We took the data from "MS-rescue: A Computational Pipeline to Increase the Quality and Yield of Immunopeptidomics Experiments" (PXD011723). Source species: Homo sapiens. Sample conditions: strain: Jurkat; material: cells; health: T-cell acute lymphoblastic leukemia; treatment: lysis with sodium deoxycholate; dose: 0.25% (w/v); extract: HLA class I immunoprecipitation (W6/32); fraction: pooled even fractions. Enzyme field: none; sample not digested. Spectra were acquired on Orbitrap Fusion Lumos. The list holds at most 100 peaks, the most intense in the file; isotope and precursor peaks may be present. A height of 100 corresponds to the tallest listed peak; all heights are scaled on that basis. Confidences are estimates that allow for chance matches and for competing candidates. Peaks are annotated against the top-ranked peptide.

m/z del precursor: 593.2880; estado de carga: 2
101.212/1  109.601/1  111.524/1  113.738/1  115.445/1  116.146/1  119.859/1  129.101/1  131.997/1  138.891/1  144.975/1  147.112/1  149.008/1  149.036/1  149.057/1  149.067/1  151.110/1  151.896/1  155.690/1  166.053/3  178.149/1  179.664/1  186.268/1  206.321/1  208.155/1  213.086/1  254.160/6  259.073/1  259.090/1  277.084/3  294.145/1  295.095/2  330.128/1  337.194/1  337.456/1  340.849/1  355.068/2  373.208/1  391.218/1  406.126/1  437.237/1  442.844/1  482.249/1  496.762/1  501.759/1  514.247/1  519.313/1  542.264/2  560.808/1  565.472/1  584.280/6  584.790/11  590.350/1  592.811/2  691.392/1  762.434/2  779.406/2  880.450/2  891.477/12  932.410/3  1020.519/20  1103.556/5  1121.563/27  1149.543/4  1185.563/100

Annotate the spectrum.
y1 +M(+15.99) = 166.053, y2 +E = 295.095, y8 = 932.410, b2 +RP = 254.160, b3 +H = 391.218, b4 +K = 519.313, b5 +A = 590.350, b6 +T = 691.392, b7 +A = 762.434, b8 +E = 891.477, b9 +E = 1020.519, y2-18 = 277.084, y3-18 = 406.126, b3-18 = 373.208, b6-18^2 = 337.194, b8-18^2 = 437.237, b9-18^2 = 501.759, p-18^2 = 584.280, p = 1185.563, int(AEE) = 330.128

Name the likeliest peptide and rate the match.
RPHKATAEEM(+15.99), very strong, 99%